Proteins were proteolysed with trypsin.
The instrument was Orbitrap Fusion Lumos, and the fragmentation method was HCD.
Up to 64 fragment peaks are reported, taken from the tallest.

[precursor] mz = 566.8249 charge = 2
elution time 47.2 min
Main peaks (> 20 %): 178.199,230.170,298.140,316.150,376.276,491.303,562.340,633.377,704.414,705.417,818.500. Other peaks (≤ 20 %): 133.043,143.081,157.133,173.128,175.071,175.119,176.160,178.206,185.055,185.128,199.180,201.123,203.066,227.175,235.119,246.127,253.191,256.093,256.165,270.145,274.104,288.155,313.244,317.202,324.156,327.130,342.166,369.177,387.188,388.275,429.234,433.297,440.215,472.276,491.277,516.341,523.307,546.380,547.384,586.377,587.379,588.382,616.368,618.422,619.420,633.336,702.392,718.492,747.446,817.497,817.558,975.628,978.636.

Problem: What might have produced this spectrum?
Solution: DSILAAADK[+229.1629]
Certainty: 99%

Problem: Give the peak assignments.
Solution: {"143.081": "int(AA)", "157.133": "int(LA-CO)", "173.128": "int(SI-CO)", "175.071": "a_2", "185.055": "b_2-H2O", "185.128": "int(LA)", "199.180": "int(IL-CO)", "201.123": "int(SI)", "203.066": "b_2", "227.175": "int(IL)", "230.170": "whole tag", "256.165": "int(LAA)", "288.155": "a_3", "298.140": "b_3-H2O", "316.150": "b_3", "376.276": "y_1", "429.234": "b_4", "491.303": "y_2", "562.340": "y_3", "633.377": "y_4", "704.414": "y_5", "817.497": "y_6"}

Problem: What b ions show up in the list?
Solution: b2, b3 and b4.

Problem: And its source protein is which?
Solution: Kynurenine/alpha-aminoadipate aminotransferase, mitochondrial (Aadat, Q9WVM8), residues 331 to 339.

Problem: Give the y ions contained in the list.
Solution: y1, y2, y3, y4, y5 and y6.